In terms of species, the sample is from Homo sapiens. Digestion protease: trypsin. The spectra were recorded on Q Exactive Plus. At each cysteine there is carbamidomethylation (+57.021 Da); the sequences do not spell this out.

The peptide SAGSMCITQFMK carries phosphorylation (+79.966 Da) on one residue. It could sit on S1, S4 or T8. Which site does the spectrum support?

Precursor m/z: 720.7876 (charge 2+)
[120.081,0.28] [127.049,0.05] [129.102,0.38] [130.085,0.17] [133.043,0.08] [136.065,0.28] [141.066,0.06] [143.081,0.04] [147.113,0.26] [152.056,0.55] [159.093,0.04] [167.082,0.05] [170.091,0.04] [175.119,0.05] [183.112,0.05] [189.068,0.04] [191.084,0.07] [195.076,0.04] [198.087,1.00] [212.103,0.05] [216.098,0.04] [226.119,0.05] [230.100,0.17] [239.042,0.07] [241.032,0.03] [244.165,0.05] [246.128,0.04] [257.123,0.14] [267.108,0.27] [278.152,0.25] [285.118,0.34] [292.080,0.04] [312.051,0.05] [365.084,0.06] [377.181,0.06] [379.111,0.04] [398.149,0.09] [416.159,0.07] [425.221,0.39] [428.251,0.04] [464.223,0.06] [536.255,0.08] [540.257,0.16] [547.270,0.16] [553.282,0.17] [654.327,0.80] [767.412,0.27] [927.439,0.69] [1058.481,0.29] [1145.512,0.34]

The site turns out to be S1: S[Phospho]AGSMCITQFMK. A fit to b2 at 239.042 and y9 at 1145.512 is obtained with S1 and not with S4. What is seen for y5 at 654.327, y7 at 927.439 and y9 at 1145.512 fits S1 and does not fit T8.

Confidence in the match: very strong, 99%
Fragment ions:
immonium F	120.081
y1-H2O	129.102
y1-NH3	130.085
immonium C(cam)	133.043
b2-H3PO4	141.066
y1	147.113
b3-H3PO4	198.087
internal AGS	216.098
b2	239.042
y2	278.152
b4-H3PO4	285.118
internal MC	292.080
b4-H2O	365.084
internal TQF	377.181
internal SMC	379.111
b5-H3PO4	416.159
y3	425.221
y7^2+	464.223
y4-NH3	536.255
y4	553.282
y5	654.327
y6	767.412
y7	927.439
y8	1058.481
y9	1145.512